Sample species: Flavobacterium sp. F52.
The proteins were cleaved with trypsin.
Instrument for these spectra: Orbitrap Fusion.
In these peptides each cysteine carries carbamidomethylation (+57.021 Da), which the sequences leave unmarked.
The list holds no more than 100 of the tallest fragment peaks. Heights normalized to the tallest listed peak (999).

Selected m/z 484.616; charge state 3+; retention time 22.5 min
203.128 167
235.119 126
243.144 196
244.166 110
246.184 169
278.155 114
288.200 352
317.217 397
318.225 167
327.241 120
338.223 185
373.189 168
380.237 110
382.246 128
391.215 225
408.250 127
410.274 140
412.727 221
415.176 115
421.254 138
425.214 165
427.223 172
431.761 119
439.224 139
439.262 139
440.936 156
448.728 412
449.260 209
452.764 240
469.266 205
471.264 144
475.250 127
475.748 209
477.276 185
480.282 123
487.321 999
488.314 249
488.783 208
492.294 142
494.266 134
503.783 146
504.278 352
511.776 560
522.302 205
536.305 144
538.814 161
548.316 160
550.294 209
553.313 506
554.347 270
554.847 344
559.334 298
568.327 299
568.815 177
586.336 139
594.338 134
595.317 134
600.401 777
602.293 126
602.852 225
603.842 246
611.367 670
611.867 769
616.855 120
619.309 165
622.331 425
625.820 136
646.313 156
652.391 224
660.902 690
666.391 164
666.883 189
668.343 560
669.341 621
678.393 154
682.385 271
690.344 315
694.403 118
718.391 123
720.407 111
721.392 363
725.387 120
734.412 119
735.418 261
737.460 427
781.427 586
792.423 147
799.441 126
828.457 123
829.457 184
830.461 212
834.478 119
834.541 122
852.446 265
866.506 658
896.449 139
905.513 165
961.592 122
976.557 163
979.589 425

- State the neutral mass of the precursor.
  It is 1450.826 Da, since (m/z − 1.00728) × 3 gives that value.

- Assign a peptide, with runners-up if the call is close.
  MVNKIEHIGIAVK
Reliability: high, 99%

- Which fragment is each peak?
  y2 = 246.184; y3 = 317.217; y5 = 487.321; y5 2+ = 244.166; y6 = 600.401; y7 = 737.460; y8 = 866.506; y9 = 979.589; y10 2+ = 554.347; y11 2+ = 611.367; y12 2+ = 660.902; y12 3+ = 440.936; b5 = 586.336; b7 = 852.446; b9 2+ = 511.776; b10 2+ = 568.327; b11 2+ = 603.842; y9-H2O = 961.592; y11-NH3 2+ = 602.852; y12-NH3 2+ = 652.391; b11-NH3 2+ = 595.317; int. HIGI = 421.254; y10 2+ M+1 = 554.847; y11 2+ M+1 = 611.867